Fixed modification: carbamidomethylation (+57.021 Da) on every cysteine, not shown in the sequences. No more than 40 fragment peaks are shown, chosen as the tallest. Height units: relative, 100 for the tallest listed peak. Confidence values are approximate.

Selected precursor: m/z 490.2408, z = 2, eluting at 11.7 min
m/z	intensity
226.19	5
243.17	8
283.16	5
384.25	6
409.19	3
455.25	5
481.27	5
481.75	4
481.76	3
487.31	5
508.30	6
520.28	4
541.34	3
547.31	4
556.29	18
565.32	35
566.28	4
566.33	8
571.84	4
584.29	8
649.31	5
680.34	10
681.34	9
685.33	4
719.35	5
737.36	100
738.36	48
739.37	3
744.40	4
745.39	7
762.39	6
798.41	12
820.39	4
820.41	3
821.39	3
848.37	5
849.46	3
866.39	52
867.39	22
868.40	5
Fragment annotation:
508.30	y_4
565.32	y_5 +G
680.34	y_6 +D
737.36	y_7 +G
866.39	y_8 +E
243.17	b_2 +LE
798.41	b_8
547.31	y_5-H2O
719.35	y_7-H2O
848.37	y_8-H2O
481.27	precursor-H2O^2
566.28	y_5 isotope
738.36	y_7 isotope
867.39	y_8 isotope
Peptide: LEGDGPKTY
Confidence: 99%
Other contenders: none close
Modified residues: none
Monoisotopic mass: 978.4658 Da
Precursor mass error: +1.2 ppm
Explained intensity: 70%
Bonds covered: 6 of 8
Species: Homo sapiens
Order not fixed by the main ion series: P6-T8

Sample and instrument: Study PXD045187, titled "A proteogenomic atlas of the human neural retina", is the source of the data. The material is from Homo sapiens. Conditions of this sample: material: neural retina; clinical group: healthy (no visual impairment). Digested with chymotrypsin. For these measurements the instrument was timsTOF Pro 2. MS2 resolution: low (0.5 m/z tolerance).